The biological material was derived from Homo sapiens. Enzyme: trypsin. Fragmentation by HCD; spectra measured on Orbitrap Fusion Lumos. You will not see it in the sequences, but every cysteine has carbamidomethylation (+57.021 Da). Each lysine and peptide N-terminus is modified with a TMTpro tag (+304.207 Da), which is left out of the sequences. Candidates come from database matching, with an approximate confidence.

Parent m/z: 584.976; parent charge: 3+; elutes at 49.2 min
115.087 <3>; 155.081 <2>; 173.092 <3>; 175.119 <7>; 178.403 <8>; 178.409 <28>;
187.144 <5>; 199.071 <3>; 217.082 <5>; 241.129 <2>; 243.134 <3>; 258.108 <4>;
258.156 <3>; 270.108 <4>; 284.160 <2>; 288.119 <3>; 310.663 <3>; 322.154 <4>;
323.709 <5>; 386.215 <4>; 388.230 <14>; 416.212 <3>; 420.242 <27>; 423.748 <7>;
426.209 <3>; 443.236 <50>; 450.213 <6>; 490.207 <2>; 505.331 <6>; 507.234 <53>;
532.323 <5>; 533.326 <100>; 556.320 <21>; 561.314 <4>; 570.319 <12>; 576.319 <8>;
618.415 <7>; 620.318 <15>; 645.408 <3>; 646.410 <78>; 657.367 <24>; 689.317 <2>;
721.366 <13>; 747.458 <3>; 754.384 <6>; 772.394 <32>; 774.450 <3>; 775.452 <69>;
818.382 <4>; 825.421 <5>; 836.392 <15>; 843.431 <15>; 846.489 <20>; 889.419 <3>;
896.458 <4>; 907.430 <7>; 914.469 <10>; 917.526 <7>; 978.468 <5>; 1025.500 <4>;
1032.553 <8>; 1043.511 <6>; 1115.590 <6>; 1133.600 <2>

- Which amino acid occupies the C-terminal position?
  Arginine [R].

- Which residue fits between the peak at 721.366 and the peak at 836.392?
  Between the peaks lies a gap of 115.026, matching aspartate (D), for which the residue mass is 115.027.

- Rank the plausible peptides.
  DLIEAADTIGQM[Oxidation]R [very strong]

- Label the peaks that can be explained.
  175.119 y1 | 322.154 y2 | 450.213 y3 | 507.234 y4 | 620.318 y5 | 310.663 y5++ | 721.366 y6 | 836.392 y7 | 907.430 y8 | 978.468 y9 | 420.242 b1 | 533.326 b2 | 646.410 b3 | 775.452 b4 | 846.489 b5 | 917.526 b6 | 1032.553 b7 | 1133.600 b8 | 258.156 y2-CH4SO | 386.215 y3-CH4SO | 443.236 y4-CH4SO | 490.207 y4-NH3 | 556.320 y5-CH4SO | 657.367 y6-CH4SO | 772.394 y7-CH4SO | 818.382 y7-H2O | 843.431 y8-CH4SO | 889.419 y8-H2O | 914.469 y9-CH4SO | 1043.511 y10-CH4SO | 1115.590 b8-H2O | 505.331 a2 | 618.415 a3 | 747.458 a4 | 199.071 int DT-H2O | 217.082 int DT | 243.134 int IE | 258.108 int AAD | 270.108 int ADT-H2O | 288.119 int ADT

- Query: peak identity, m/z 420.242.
  The signal at m/z 420.242 is annotated b1: the first residue (D), charge 1+.

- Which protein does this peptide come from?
  Conserved oligomeric Golgi complex subunit 1 (COG1, Q8WTW3), residues 58 to 70.

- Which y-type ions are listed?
  y1, y2, y3, y4, y5, y6, y7, y8 and y9.